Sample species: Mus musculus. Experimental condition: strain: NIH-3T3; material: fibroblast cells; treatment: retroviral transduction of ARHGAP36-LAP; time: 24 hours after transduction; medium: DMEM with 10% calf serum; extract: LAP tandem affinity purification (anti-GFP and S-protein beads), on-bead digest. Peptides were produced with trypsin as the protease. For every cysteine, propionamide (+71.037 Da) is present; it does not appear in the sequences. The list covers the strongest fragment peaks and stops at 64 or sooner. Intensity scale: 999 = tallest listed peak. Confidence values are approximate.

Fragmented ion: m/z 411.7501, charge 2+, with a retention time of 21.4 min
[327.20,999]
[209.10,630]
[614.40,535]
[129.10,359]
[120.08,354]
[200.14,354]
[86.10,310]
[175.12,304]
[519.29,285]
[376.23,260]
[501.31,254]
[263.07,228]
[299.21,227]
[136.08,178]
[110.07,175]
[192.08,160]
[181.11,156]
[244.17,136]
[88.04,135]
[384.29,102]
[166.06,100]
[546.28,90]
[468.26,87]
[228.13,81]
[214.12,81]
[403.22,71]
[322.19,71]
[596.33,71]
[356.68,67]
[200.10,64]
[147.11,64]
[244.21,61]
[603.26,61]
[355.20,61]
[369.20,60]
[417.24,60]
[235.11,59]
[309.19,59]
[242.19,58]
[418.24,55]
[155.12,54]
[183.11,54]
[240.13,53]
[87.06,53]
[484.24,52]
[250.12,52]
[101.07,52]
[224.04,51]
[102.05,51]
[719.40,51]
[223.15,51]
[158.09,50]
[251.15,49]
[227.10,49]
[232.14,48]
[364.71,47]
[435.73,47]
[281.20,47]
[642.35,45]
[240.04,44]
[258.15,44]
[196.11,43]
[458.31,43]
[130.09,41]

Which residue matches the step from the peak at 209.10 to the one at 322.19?
A residue mass of 113.08, that of leucine or isoleucine (L/I), matches the observed gap of 113.09.

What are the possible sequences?
AHINLVR
Certainty: 0.95

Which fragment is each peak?
327.20 → internal NLV
209.10 → b2+
614.40 → y5+
86.10 → imm(L/I)
175.12 → y1+
376.23 → y6++
501.31 → y4+
110.07 → imm(H)
181.11 → a2+
322.19 → b3+
87.06 → imm(N)
158.09 → y1-NH3+

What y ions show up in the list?
y1, y4, y5 and y6.

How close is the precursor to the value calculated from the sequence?
The m/z should be 411.7509 in theory, so the error is -1.9 ppm.

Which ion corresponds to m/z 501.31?
The peak at m/z 501.31 is the ion y4+, which here means the last 4 residues (NLVR), charge 1+.